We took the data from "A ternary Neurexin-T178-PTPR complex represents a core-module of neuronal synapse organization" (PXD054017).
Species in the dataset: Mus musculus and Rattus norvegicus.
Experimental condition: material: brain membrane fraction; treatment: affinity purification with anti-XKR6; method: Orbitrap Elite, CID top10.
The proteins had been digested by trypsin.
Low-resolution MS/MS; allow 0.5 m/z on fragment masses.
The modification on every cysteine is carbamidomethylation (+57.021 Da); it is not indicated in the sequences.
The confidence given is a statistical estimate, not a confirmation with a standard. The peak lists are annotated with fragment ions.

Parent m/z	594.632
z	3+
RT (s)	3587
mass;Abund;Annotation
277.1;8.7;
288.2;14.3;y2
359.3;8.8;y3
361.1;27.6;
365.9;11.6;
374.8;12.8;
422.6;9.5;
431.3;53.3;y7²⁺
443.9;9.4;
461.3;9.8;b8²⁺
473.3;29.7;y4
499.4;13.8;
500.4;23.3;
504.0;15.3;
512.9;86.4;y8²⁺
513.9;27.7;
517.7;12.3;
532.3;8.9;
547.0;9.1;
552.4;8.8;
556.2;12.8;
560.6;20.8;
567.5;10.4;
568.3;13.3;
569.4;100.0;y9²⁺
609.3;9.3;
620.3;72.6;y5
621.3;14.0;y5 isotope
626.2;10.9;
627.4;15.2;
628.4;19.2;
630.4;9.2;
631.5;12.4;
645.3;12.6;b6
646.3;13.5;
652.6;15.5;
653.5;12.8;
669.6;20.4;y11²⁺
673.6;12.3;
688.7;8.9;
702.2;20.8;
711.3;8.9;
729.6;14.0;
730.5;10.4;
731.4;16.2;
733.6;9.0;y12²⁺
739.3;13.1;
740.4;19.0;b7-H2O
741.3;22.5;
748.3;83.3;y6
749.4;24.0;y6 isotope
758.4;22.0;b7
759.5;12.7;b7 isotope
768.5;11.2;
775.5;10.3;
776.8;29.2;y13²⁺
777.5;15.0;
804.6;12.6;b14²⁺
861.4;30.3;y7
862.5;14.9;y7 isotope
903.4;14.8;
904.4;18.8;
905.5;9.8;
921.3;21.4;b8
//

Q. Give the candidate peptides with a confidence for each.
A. DNSQSILYLQM[+15.9949]NALR
Estimated confidence: very strong, 99%

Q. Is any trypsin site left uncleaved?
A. The peptide contains none.